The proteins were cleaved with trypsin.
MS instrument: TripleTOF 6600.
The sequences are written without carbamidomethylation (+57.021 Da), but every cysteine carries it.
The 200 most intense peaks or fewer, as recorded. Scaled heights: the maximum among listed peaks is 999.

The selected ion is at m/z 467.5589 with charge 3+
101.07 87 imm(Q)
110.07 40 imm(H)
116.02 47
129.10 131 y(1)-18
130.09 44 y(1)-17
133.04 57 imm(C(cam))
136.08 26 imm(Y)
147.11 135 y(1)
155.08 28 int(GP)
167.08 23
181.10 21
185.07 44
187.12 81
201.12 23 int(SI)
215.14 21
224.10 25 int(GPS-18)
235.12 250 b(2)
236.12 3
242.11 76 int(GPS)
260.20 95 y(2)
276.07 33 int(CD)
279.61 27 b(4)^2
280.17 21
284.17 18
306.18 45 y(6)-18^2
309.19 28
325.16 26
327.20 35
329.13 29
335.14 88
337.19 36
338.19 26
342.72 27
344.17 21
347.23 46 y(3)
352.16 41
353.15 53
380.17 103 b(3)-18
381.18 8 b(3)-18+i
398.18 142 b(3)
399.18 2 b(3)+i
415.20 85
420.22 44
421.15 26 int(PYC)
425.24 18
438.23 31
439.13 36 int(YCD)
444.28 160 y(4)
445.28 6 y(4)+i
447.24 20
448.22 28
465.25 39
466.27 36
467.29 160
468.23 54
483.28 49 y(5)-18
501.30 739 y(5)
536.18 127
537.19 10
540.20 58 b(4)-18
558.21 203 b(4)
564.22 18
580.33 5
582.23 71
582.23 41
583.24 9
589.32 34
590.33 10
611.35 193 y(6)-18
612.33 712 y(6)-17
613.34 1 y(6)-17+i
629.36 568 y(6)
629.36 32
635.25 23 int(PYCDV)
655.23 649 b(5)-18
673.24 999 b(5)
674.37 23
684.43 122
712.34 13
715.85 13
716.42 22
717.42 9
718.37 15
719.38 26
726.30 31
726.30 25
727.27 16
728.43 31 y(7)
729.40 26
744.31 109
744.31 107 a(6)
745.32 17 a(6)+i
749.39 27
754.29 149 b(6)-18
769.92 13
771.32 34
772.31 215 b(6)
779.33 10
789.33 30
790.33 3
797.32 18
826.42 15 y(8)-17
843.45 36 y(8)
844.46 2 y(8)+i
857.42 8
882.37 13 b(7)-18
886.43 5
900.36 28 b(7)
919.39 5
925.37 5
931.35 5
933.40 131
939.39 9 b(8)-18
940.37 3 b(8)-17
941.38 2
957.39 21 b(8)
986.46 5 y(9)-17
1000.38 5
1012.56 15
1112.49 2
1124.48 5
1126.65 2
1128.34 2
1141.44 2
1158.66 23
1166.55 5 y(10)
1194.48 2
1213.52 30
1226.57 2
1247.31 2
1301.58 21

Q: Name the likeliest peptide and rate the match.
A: HPYCDVQGPSIK
Assignment confidence: 0.99

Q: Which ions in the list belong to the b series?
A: b2, b3, b4, b5, b6, b7 and b8.

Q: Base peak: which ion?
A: The peak at m/z 673.24 belongs to b(5), i.e. the first 5 residues (HPYCD), charge 1+.